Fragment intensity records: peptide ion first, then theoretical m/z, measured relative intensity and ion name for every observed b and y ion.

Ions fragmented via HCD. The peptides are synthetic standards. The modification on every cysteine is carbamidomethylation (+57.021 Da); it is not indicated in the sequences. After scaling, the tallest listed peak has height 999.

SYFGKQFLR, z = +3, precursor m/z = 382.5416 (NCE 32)
175.119 410 y1+
251.103 50 b2+
288.203 150 y2+
346.216 120 y5++
374.727 230 y6++
435.271 450 y3+
448.261 210 y7++
563.330 999 y4+
691.425 160 y5+
748.446 569 y6+
895.515 50 y7+

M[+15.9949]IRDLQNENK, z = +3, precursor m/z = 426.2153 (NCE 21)
147.113 59 y1+
252.624 47 y4++
261.127 24 b2+
261.156 212 y2+
266.631 94 b4++
316.654 71 y5++
323.173 129 b5++
387.202 341 b6++
390.198 141 y3+
417.228 24 b3+
444.224 59 b7++
504.241 999 y4+
508.760 447 y8++
532.255 176 b4+
565.302 212 y9++
632.300 188 y5+
645.339 329 b5+
773.397 94 b6+
887.440 12 b7+

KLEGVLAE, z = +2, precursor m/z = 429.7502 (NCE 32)
148.060 999 y1+
219.098 500 y2+
242.186 60 b2+
332.182 30 y3+
371.229 170 b3+
428.250 60 b4+
527.319 529 b5+
640.403 410 b6+
711.440 100 b7+

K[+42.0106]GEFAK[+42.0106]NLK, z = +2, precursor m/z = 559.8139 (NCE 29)
147.113 390 y1+
228.134 629 b2+
260.197 90 y2+
357.177 609 b3+
374.240 240 y3+
544.345 360 y4+
575.282 50 b5+
615.382 480 y5+
745.388 50 b6+
762.451 749 y6+
891.493 579 y7+
948.515 999 y8+

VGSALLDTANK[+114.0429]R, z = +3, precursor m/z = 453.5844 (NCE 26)
157.097 280 b2+
175.119 80 y1+
244.129 70 b3+
266.154 30 y3++
301.672 60 y4++
315.166 50 b4+
352.196 180 y5++
409.709 120 y6++
417.257 100 y2+
428.250 220 b5+
466.251 200 y7++
522.793 240 y8++
531.300 639 y3+
541.334 50 b6+
558.312 130 y9++
592.817 110 b11++
601.828 320 y10++
602.337 699 y4+
630.339 659 y11++
656.361 110 b7+
703.385 500 y5+
757.409 30 b8+
818.411 999 y6+
931.496 480 y7+
1044.580 50 y8+

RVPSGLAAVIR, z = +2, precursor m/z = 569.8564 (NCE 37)
175.119 969 y1+
256.177 230 b2+
288.203 60 y2+
305.687 40 b6++
341.206 170 b7++
376.724 120 b8++
387.271 30 y3+
440.262 20 b4+
442.272 180 y9++
458.309 50 y4+
491.806 10 y10++
497.283 150 b5+
529.346 100 y5+
610.367 140 b6+
642.430 30 y6+
681.404 210 b7+
699.451 120 y7+
752.441 440 b8+
786.483 180 y8+
851.510 360 b9+
883.536 999 y9+
964.594 150 b10+
982.604 280 y10+

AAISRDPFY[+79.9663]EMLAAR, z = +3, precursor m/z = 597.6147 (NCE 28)
143.081 200 b2+
175.119 100 y1+
246.156 100 y2+
256.166 30 b3+
307.666 10 b6++
317.193 390 y3+
430.277 470 y4+
499.299 40 b5+
551.242 100 b9++
561.318 360 y5+
589.259 110 y9++
614.326 150 b6+
615.763 90 b10++
646.773 30 y10++
690.360 420 y6+
711.378 70 b7+
724.823 80 y11++
768.339 989 y12++
824.881 999 y13++
858.447 160 b8+
860.400 200 y14++
933.390 190 y7+
1080.458 30 y8+
1101.476 40 b9+
1177.511 140 y9+
1230.519 140 b10+
1292.538 30 y10+
1361.560 50 b11+

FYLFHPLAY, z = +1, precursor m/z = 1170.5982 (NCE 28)
253.118 20 y2+
311.139 90 b2+
366.202 10 y3+
424.223 230 b3+
463.255 240 y4+
571.292 60 b4+
600.314 200 y5+
708.350 999 b5+
747.382 90 y6+
805.403 90 b6+
860.466 70 y7+
918.487 150 b7+
989.524 350 b8+
1023.530 20 y8+

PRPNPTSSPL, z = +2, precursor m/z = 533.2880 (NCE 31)
132.102 10 y1+
229.155 999 y2+
254.161 120 b2+
316.187 90 y3+
332.182 40 b6++
375.698 10 b7++
419.214 20 b8++
465.257 100 b4+
601.319 30 y6+
663.357 90 b6+
750.389 120 b7+
812.415 20 y8+
837.421 579 b8+

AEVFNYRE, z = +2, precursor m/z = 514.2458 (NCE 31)
201.087 719 b2+
300.155 90 b3+
304.162 30 y2+
364.672 20 y5++
467.225 120 y3+
581.268 470 y4+
728.336 999 y5+
827.405 809 y6+
956.447 50 y7+

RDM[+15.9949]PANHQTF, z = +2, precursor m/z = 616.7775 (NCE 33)
166.086 190 y1+
267.134 90 y2+
272.135 160 b2+
359.169 40 y6++
395.193 50 y3+
419.171 140 b3+
419.685 659 b7++
483.714 999 b8++
516.224 30 b4+
532.251 80 y4+
534.238 370 b9++
587.261 100 b5+
701.304 689 b6+
814.384 40 y7+
838.362 679 b7+
966.421 40 b8+